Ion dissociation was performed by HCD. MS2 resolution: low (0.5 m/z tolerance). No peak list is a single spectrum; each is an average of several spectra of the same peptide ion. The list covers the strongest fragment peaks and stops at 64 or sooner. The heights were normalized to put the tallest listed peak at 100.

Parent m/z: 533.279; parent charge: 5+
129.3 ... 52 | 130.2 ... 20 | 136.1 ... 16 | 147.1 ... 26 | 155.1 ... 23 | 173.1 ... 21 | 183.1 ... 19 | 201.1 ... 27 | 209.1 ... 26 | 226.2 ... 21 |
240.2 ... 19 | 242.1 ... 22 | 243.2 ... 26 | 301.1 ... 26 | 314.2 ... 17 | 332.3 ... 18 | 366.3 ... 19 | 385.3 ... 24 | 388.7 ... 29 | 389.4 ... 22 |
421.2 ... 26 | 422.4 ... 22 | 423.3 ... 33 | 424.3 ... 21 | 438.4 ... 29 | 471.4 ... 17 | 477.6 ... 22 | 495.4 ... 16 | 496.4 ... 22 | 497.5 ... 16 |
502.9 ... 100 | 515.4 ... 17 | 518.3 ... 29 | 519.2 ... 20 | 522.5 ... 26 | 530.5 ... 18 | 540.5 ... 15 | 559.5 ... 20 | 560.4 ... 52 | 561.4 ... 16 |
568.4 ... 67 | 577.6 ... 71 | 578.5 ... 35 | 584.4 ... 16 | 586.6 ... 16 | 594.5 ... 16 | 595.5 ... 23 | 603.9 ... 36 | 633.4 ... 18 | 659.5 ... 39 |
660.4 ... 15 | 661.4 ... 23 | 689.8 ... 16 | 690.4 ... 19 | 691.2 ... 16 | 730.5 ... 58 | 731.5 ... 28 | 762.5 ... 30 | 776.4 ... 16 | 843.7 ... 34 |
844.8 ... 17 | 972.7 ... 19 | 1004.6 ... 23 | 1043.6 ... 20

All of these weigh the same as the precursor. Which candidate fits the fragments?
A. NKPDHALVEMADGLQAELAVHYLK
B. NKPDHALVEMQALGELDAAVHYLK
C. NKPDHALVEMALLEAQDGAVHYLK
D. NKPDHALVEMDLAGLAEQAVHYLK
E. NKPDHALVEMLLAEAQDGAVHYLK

Answer: A
In terms of matched b and y ions, the counts are 26 for A, 16 for B, 19 for C, 19 for D and 17 for E.

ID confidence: very strong, 99%
Peak labels: 147.1 y1 | 423.3 y3 | 560.4 y4 | 659.5 y5 | 730.5 y6 | 843.7 y7 | 422.4 y7 2+ | 972.7 y8 | 1043.6 y9 | 522.5 y9 2+ | 586.6 y10 2+ | 243.2 b2 | 332.3 b6 2+ | 776.4 b7 | 1004.6 b9 | 502.9 b9 2+ | 568.4 b10 2+ | 603.9 b11 2+ | 661.4 b12 2+ | 226.2 b2-NH3 | 438.4 b8 2+ or b4-NH3 | 136.1 immonium Y | 561.4 y4 iso1 | 660.4 y5 iso1 | 731.5 y6 iso1 | 844.8 y7 iso1